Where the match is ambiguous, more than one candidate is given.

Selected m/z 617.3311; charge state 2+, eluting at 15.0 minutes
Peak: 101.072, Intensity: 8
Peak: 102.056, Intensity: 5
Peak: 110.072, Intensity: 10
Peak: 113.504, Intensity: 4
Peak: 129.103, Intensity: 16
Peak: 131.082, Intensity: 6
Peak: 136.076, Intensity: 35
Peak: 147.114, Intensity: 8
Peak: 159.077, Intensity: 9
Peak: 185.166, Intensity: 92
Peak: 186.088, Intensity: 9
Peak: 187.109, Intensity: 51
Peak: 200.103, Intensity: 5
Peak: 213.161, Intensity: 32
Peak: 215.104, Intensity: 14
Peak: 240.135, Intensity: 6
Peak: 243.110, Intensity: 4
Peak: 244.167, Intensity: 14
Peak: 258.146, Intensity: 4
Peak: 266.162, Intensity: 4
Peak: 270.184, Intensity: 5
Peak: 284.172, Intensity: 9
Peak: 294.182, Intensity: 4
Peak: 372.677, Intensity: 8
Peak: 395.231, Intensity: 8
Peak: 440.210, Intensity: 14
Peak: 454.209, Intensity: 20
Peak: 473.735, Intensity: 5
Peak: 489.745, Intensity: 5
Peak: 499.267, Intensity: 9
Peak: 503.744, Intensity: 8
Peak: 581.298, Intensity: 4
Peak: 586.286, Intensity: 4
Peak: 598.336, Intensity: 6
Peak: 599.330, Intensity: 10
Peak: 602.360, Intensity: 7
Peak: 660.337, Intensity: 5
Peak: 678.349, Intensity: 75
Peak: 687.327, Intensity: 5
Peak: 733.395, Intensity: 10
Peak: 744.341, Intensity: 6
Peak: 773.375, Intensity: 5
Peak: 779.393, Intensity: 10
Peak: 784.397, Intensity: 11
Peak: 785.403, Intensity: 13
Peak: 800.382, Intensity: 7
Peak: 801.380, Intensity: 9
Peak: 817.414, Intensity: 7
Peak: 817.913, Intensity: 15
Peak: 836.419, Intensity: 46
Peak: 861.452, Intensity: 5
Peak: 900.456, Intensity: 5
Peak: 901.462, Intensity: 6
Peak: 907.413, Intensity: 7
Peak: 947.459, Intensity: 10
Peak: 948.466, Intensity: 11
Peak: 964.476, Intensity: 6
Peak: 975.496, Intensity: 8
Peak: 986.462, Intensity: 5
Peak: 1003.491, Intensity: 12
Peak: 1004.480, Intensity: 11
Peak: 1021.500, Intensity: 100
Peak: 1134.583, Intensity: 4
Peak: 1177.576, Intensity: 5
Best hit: VIGQGTPGETFK
Confidence: 0.99
Modifications: none
Formula: C55H88N14O18
Theoretical neutral mass: 1232.6401 Da
Precursor error: +6.1 ppm
Intensity explained: 57%
Bonds covered: 10 of 11
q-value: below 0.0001
Source protein: Branched-chain-amino-acid aminotransferase (ilvE, A0A8S0WG78)
Position in protein: 262-273
Order not shown by the fragments: G8-E9
What each peak is:
Imm-Q	101.072
Imm-E	102.056
y1-H2O	129.103
internal-GT-CO	131.082
y1	147.114
internal-GT	159.077
a2	185.166
internal-GQ	186.088
b2	213.161
internal-GQG	243.110
b3	270.184
y2	294.182
y3	395.231
y9-H2O²⁺	473.735
y5	581.298
y6-H2O	660.337
y6	678.349
y7	779.393
y8	836.419
y9-NH3	947.459
y9-NH3 isotope	948.466
y9	964.476
y10-H2O	1003.491
y10-NH3	1004.480
y10	1021.500
y11	1134.583
Further peaks fit a co-eluting peptide: DVAQEKEVYGEVSQHK, charge 3, m/z 615.97; its peaks: b2 215.104, y2 284.172, y4 499.267, y5 598.336, y7 784.397, b7 800.382

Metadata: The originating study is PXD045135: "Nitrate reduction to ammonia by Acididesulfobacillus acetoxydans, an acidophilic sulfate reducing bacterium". The sample was taken from Acididesulfobacillus acetoxydans. enzyme=trypsin. Spectra were recorded on Orbitrap Exploris 480 using HCD fragmentation.